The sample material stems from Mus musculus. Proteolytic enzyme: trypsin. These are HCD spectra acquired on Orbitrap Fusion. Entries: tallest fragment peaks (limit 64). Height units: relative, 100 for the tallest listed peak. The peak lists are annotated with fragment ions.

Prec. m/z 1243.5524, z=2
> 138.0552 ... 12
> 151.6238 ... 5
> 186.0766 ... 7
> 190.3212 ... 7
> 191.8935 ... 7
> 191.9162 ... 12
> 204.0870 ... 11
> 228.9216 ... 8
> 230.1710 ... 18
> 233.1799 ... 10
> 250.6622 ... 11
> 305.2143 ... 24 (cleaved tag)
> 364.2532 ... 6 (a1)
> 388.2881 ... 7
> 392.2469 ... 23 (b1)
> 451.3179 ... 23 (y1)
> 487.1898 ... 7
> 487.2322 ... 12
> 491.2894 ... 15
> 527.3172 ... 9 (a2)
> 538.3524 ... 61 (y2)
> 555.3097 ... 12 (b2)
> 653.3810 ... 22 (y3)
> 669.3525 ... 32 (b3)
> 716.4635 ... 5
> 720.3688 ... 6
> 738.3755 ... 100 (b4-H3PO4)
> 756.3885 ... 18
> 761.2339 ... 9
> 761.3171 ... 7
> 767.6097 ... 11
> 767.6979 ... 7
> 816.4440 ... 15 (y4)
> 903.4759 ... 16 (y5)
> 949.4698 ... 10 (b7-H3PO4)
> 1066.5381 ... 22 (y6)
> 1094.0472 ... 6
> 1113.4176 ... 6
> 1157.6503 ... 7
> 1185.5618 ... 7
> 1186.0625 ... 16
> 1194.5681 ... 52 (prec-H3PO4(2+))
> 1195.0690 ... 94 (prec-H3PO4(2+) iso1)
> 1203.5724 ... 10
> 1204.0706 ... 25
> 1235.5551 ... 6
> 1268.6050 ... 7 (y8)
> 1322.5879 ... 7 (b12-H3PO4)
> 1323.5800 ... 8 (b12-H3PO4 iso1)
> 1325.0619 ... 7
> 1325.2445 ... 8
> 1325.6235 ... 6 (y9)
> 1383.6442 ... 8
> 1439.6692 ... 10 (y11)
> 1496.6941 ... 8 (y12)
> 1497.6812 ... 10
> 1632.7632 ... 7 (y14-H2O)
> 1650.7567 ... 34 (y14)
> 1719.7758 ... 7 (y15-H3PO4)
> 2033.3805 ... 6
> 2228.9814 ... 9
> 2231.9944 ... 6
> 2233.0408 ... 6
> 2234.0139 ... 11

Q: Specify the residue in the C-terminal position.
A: K, that is, lysine.

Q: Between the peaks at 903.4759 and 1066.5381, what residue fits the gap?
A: The residue mass of tyrosine (Y) is 163.0633, which matches the gap of 163.0622.

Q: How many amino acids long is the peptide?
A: A total of 18 residues.

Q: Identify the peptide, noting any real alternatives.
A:
  (+304.21)-SYNS(+79.97)PGGGGGSDYSYDSK(+304.21) | 99%